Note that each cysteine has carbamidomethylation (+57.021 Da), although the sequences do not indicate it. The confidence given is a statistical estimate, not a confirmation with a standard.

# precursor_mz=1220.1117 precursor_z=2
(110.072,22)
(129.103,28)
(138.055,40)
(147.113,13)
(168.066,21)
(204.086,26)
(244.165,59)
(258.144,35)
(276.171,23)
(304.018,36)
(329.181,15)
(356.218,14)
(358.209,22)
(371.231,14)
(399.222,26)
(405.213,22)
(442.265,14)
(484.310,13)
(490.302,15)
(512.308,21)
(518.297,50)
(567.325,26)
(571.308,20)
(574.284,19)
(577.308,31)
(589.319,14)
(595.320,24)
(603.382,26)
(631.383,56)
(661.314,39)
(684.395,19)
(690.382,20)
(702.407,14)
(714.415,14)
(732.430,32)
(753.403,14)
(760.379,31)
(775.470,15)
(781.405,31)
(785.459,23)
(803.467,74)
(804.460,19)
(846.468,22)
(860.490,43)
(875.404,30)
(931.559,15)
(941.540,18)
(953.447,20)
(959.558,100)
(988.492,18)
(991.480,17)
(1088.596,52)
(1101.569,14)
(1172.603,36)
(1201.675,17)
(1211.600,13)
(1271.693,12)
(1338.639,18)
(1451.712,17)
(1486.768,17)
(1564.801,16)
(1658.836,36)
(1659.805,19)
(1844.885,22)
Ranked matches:
- SVAISHWGDNTVALIDVSSENPK	secure
PTMs: none
Elemental formula: C106H167N29O37
Calculated mass: 2438.2078 Da
Precursor error: +0.4 ppm
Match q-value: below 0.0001
Precursor neutral mass: 2438.209 Da
Identified fragments: 147.113: y1, 244.165: y2, 358.209: y3, 574.284: y5, 661.314: y6, 760.379: y7, 875.404: y8, 988.492: y9, 1101.569: y10, 1172.603: y11, 1271.693: y12, 1486.768: y14, 1658.836: y16, 1844.885: y17, 991.480: y18++, 258.144: b3, 371.231: b4, 595.320: b6, 781.405: b7, 953.447: b9, 1338.639: b13, 1451.712: b14, 1564.801: b15, 129.103: y1-H2O, 577.308: b6-H2O, 567.325: a6, 753.403: a7, 1211.600: precursor-NH3++, 110.072: imm. H

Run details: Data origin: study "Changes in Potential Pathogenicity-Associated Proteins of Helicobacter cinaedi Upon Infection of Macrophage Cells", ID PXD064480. The sample was sourced from Helicobacter cinaedi CCUG 18818 = ATCC BAA-847. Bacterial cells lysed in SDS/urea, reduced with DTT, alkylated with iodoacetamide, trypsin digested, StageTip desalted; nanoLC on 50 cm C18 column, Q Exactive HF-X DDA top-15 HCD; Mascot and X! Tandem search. The peptides result from digestion with trypsin.